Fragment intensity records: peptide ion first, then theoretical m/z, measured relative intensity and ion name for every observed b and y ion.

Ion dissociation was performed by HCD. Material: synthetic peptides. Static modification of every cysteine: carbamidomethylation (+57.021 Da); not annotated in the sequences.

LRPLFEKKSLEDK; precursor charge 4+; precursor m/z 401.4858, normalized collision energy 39
[135.600,13] "b2++"
[147.113,682] "y1"
[262.140,909] "y2"
[270.192,969] "b2"
[314.202,28] "b5++"
[360.200,34] "y6++"
[367.245,268] "b3"
[391.182,237] "y3"
[424.248,115] "y7++"
[480.329,1000] "b4"
[488.769,26] "y8++"
[497.284,43] "y12+++"
[504.266,164] "y4"
[506.819,18] "b8++"
[550.335,52] "b9++"
[562.303,61] "y9++"
[591.298,469] "y5"
[606.877,15] "b10++"
[618.845,14] "y10++"
[627.398,129] "b5"
[719.393,296] "y6"
[756.440,60] "b6"
[847.488,72] "y7"
[884.535,47] "b7"
[976.531,26] "y8"

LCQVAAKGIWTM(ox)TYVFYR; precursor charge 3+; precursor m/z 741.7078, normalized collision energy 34
[175.119,873] "y1"
[274.122,813] "b2"
[338.182,230] "y2"
[402.181,536] "b3"
[485.251,597] "y3"
[572.286,133] "b5"
[584.319,654] "y4"
[747.382,646] "y5"
[826.419,117] "y13++"
[828.440,156] "b8"
[848.430,1000] "y6"
[861.937,116] "y14++"
[943.471,122] "b16++"
[995.466,251] "y7"
[1096.513,372] "y8"
[1282.593,259] "y9"

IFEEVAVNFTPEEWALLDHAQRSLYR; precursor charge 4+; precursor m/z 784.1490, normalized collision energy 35
[175.119,274] "y1"
[261.160,330] "b2"
[338.182,34] "y2"
[390.202,83] "b3"
[515.781,447] "y8++"
[519.245,103] "b4"
[538.298,48] "y4"
[573.294,55] "y9++"
[618.313,65] "b5"
[629.836,65] "y10++"
[662.006,122] "y16+++"
[686.378,167] "y11++"
[689.350,172] "b6"
[721.897,191] "y12++"
[788.419,90] "b7"
[814.936,288] "y13++"
[879.458,212] "y14++"
[902.462,80] "b8"
[943.979,131] "y15++"
[992.505,1000] "y16++"
[1030.554,241] "y8"
[1043.029,174] "y17++"
[1116.563,90] "y18++"
[1173.585,164] "y19++"
[1258.638,49] "y21++"

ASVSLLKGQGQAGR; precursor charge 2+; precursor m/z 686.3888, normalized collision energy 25
[175.119,23] "y1"
[232.140,50] "y2"
[303.178,50] "y3"
[345.177,101] "b4"
[401.220,41] "y8++"
[457.762,43] "y9++"
[458.261,140] "b5"
[488.258,143] "y5"
[514.304,90] "y10++"
[557.820,300] "y11++"
[571.345,109] "b6"
[607.354,166] "y12++"
[616.316,87] "y6"
[650.870,61] "y13++"
[673.338,1000] "y7"
[699.440,57] "b7"
[756.461,60] "b8"
[801.433,510] "y8"
[884.520,52] "b9"
[914.517,346] "y9"
[1027.601,83] "y10"
[1069.600,16] "b11"
[1114.633,97] "y11"
[1140.637,24] "b12"

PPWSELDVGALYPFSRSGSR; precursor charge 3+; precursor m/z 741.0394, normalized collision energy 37
[175.119,148] "y1"
[195.113,56] "b2"
[262.151,15] "y2"
[319.172,21] "y3"
[381.192,67] "b3"
[406.204,75] "y4"
[447.233,133] "y8++"
[468.224,52] "b4"
[528.765,103] "y9++"
[562.306,11] "y5"
[585.307,95] "y10++"
[597.267,68] "b5"
[620.825,56] "y11++"
[649.336,345] "y12++"
[649.338,345] "y6"
[698.870,1000] "y13++"
[710.351,40] "b6"
[756.384,324] "y14++"
[796.406,11] "y7"
[812.926,340] "y15++"
[825.378,138] "b7"
[877.447,362] "y16++"
[893.459,131] "y8"
[920.963,850] "y17++"
[924.446,24] "b8"
[981.468,46] "b9"
[1014.003,458] "y18++"
[1052.505,59] "b10"
[1056.522,40] "y9"
[1062.529,262] "y19++"
[1165.589,23] "b11"
[1169.606,16] "y10"
[1240.643,24] "y11"
[1297.665,39] "y12"
[1396.733,14] "y13"

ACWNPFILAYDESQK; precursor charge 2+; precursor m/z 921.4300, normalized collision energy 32
[147.113,62] "y1"
[232.075,787] "b2"
[275.171,28] "y2"
[362.203,144] "y3"
[418.154,135] "b3"
[491.246,150] "y4"
[532.197,109] "b4"
[606.273,193] "y5"
[629.250,26] "b5"
[655.835,85] "y11++"
[712.856,13] "y12++"
[769.336,287] "y6"
[776.318,21] "b6"
[840.373,467] "y7"
[889.403,32] "b7"
[953.457,592] "y8"
[1066.542,217] "y9"
[1213.610,123] "y10"
[1310.663,1000] "y11"
[1424.706,174] "y12"
[1610.785,65] "y13"

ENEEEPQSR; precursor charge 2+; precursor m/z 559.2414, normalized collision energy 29
[175.119,38] "y1"
[244.093,107] "b2"
[244.135,62] "y4++"
[262.151,65] "y2"
[373.135,42] "b3"
[373.177,13] "y6++"
[390.210,22] "y3"
[487.262,1000] "y4"
[502.178,13] "b4"
[616.305,293] "y5"
[745.348,270] "y6"
[874.390,213] "y7"

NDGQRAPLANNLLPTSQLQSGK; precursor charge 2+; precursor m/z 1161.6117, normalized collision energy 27
[204.134,34] "y2"
[291.166,138] "y3"
[419.225,112] "y4"
[532.309,83] "y5"
[571.258,56] "b5"
[632.823,27] "b12++"
[642.295,100] "b6"
[660.367,30] "y6"
[747.400,79] "y7"
[848.447,24] "y8"
[852.432,74] "b8"
[923.469,68] "b9"
[945.500,1000] "y9"
[952.503,34] "b18++"
[954.537,26] "y18++"
[1037.512,51] "b10"
[1047.077,636] "y20++"
[1058.584,134] "y10"
[1104.590,21] "y21++"
[1151.555,43] "b11"
[1171.668,23] "y11"
[1264.639,159] "b12"
[1285.711,37] "y12"
[1377.723,908] "b13"
[1399.754,24] "y13"
[1470.791,29] "y14"
[1474.776,25] "b14"
[1575.824,55] "b15"
[1662.856,27] "b16"
[1680.928,33] "y16"
[1790.914,44] "b17"
[1903.998,60] "b18"

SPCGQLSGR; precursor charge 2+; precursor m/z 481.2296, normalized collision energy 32
[175.119,37] "y1"
[185.092,176] "b2"
[232.140,66] "y2"
[280.661,4] "y5++"
[319.172,229] "y3"
[345.123,106] "b3"
[389.187,114] "y7++"
[402.144,27] "b4"
[432.257,271] "y4"
[437.714,1000] "y8++"
[530.203,28] "b5"
[560.315,135] "y5"
[617.337,872] "y6"
[643.287,15] "b6"
[730.319,2] "b7"
[777.367,857] "y7"
[787.340,13] "b8"
[874.420,29] "y8"

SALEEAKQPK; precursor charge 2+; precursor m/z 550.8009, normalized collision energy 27
[147.113,79] "y1"
[159.076,232] "b2"
[244.166,370] "y2"
[272.160,215] "b3"
[372.224,99] "y3"
[401.203,125] "b4"
[415.224,215] "y7++"
[471.766,1000] "y8++"
[500.319,90] "y4"
[507.285,127] "y9++"
[530.246,104] "b5"
[571.356,247] "y5"
[601.283,100] "b6"
[700.399,359] "y6"
[729.378,96] "b7"
[829.441,507] "y7"
[857.436,395] "b8"
[942.525,159] "y8"

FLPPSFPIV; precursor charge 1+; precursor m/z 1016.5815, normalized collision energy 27
[231.170,1] "y2"
[261.160,15] "b2"
[328.223,32] "y3"
[358.213,9] "b3"
[455.265,3] "b4"
[475.292,23] "y4"
[542.297,7] "b5"
[562.324,1] "y5"
[659.376,23] "y6"
[689.366,201] "b6"
[756.429,1000] "y7"
[786.419,11] "b7"
[869.513,5] "y8"
[899.503,17] "b8"

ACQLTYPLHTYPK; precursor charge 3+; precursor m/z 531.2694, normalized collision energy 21
[147.113,7] "y1"
[232.075,530] "b2"
[244.166,39] "y2"
[323.171,21] "y5++"
[360.134,143] "b3"
[407.229,10] "y3"
[428.240,188] "y7++"
[473.218,69] "b4"
[508.277,37] "y4"
[509.771,177] "y8++"
[542.766,7] "b9++"
[560.295,325] "y9++"
[574.265,28] "b5"
[593.290,3] "b10++"
[616.837,502] "y10++"
[645.336,37] "y5"
[674.821,3] "b11++"
[680.867,1000] "y11++"
[737.329,15] "b6"
[758.420,12] "y6"
[760.882,38] "y12++"
[834.381,4] "b7"
[855.472,124] "y7"
[1018.536,23] "y8"
[1119.583,37] "y9"
[1232.667,2] "y10"